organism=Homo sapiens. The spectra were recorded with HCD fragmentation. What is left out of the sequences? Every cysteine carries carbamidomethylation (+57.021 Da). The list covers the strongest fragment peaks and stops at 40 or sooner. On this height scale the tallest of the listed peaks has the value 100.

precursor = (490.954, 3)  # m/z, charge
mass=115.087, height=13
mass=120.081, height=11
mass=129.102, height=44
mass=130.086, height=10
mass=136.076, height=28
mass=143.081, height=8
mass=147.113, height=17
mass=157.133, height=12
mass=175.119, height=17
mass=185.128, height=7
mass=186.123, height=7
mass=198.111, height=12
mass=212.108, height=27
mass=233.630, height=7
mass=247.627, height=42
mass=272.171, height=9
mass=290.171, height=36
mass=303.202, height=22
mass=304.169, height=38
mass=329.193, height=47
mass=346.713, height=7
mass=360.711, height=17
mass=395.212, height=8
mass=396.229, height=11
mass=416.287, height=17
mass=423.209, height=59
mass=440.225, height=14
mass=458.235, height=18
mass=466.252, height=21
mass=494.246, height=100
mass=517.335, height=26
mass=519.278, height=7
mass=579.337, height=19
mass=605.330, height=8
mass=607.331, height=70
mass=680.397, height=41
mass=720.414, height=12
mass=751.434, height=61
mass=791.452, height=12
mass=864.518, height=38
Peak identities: 147.113 [y1 +K], 303.202 [y3 +GV], 416.287 [y4 +L], 517.335 [y5 +T], 680.397 [y6 +Y], 751.434 [y7 +A], 864.518 [y8 +L], 423.209 [b3 +REH], 212.108 [b3(2+)], 494.246 [b4 +A], 247.627 [b4(2+)], 607.331 [b5 +L], 304.169 [b5(2+)], 720.414 [b6 +L], 360.711 [b6(2+)], 791.452 [b7 +A], 396.229 [b7(2+)], 129.102 [y1-18], 130.086 [y1-17], 519.278 [b9-18(2+)], 395.212 [a3], 466.252 [a4], 579.337 [a5], 157.133 [internal-AL-28], 185.128 [internal-AL], 136.076 [imm(Y)]
Interpretation: REHALLAYTLGVK
How sure: 0.99
Molecular formula: C67H111N19O18
Calculated monoisotopic mass: 1469.8354 Da
Bond coverage: 9 of 12
Residues the ladder does not order: R1-H3, G11-V12